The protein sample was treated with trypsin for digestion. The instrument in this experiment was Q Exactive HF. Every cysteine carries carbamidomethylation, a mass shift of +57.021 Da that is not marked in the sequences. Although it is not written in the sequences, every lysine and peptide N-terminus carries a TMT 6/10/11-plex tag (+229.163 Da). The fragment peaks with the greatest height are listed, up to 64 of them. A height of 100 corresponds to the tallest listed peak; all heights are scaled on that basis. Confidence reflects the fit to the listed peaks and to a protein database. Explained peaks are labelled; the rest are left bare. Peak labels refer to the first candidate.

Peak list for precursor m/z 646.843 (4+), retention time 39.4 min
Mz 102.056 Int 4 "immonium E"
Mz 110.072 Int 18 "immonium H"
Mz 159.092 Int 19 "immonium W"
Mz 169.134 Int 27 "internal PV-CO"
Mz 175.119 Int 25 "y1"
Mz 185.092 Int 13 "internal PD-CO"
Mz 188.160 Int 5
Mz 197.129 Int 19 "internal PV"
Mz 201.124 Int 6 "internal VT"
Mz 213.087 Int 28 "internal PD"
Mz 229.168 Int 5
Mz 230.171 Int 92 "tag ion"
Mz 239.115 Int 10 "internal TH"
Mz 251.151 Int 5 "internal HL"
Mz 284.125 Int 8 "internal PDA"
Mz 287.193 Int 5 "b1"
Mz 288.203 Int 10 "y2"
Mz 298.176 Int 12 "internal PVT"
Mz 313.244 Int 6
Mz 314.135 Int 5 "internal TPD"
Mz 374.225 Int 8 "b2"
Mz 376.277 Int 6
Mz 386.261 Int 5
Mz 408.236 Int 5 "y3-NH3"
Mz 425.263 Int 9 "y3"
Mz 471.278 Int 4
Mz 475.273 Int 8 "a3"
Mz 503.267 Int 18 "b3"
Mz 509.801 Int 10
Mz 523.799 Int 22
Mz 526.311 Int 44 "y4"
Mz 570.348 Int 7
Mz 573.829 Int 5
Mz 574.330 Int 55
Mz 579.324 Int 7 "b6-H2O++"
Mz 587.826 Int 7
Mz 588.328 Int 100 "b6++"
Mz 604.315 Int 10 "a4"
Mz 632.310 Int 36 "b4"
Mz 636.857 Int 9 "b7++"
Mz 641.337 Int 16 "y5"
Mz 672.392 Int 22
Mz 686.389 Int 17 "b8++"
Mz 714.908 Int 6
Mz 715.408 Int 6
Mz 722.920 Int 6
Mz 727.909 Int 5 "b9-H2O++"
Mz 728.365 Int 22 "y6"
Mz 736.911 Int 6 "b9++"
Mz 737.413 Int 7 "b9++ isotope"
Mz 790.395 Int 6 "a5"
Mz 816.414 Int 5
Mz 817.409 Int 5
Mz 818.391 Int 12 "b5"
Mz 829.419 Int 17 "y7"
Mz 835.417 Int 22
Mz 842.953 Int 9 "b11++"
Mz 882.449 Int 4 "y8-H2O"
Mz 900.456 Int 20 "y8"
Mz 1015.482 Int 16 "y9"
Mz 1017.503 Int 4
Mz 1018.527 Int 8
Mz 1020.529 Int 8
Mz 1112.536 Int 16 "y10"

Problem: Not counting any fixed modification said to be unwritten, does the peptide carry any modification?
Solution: Nope.

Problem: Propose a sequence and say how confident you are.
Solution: GSEEWKPVTPDATSDTHLR
How sure: confident, 99%
Runners-up: none close

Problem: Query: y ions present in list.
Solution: y1, y2, y3, y4, y5, y6, y7, y8, y9 and y10.

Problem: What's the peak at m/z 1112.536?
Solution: The signal at m/z 1112.536 is annotated y10: the last 10 residues (PDATSDTHLR), charge 1+.